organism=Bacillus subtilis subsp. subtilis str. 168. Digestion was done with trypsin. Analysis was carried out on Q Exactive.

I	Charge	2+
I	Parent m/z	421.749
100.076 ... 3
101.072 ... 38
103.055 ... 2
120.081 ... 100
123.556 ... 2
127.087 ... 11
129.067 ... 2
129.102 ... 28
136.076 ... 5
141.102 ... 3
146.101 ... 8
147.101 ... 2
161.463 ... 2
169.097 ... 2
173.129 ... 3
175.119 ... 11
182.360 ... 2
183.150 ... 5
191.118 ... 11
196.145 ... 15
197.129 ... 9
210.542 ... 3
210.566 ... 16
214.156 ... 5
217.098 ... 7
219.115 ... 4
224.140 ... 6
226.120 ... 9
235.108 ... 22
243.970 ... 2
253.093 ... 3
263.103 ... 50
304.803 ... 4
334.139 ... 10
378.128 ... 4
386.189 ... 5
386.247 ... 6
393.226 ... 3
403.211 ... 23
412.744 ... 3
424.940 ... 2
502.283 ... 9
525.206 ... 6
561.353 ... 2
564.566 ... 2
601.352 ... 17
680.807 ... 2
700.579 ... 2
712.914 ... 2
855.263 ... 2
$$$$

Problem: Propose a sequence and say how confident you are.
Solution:
  QLVVPMR: 0.90

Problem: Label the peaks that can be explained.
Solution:
| m/z | ion |
|---|---|
| 101.07 | a1 |
| 175.12 | y1 |
| 214.16 | a2 |
| 224.14 | b2-H2O |
| 386.19 | y3-NH3 |
| 403.21 | y3 |
| 412.74 | p-H2O++ |
| 502.28 | y4 |
| 601.35 | y5 |

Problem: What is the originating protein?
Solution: Bacilliredoxin BrxA (brxA, P54170), residues 11 to 17.